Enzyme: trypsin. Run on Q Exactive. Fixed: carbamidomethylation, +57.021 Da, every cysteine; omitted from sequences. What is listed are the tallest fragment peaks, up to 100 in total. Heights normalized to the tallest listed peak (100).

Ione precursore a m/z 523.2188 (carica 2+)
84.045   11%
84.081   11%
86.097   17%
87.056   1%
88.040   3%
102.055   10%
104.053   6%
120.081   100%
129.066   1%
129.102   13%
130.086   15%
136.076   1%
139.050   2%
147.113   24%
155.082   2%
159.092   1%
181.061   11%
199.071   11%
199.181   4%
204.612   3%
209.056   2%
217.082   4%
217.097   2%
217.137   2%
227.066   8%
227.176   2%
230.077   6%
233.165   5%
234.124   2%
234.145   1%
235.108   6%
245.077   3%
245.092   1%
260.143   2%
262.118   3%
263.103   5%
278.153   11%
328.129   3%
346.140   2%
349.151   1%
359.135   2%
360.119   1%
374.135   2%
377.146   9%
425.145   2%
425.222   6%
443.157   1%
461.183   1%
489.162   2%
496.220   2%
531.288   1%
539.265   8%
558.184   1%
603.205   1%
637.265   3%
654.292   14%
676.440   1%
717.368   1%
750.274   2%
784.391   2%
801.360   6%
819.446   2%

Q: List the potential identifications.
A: EDFDNFMK 0.99

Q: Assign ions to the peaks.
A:
y1 147.11
y2 278.15
y3 425.22
y4 539.27
y5 654.29
y6 801.36
b2 245.08
y1-H2O 129.10
y1-NH3 130.09
y2-H2O 260.14
y5-NH3 637.27
b2-H2O 227.07
b3-H2O 374.14
b4-H2O 489.16
b5-H2O 603.21
b6-H2O 750.27
a1 102.06
a2 217.08
internal DN 230.08
internal NF-CO 234.12
internal DF-CO 235.11
internal NF 262.12
internal DF 263.10
internal FDN 377.15
E-H2O immonium 84.05
K-NH3 immonium 84.08
N immonium 87.06
D immonium 88.04
M immonium 104.05
F immonium 120.08

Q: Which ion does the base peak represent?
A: It is F immonium at m/z 120.081: the immonium ion of phenylalanine.

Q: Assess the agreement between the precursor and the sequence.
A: The calculated m/z is 523.2184, so the error is +0.8 ppm.

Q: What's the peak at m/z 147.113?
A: The peak at m/z 147.113 is assigned to y1, which represents the last residue (K), charge 1+.

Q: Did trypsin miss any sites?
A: No.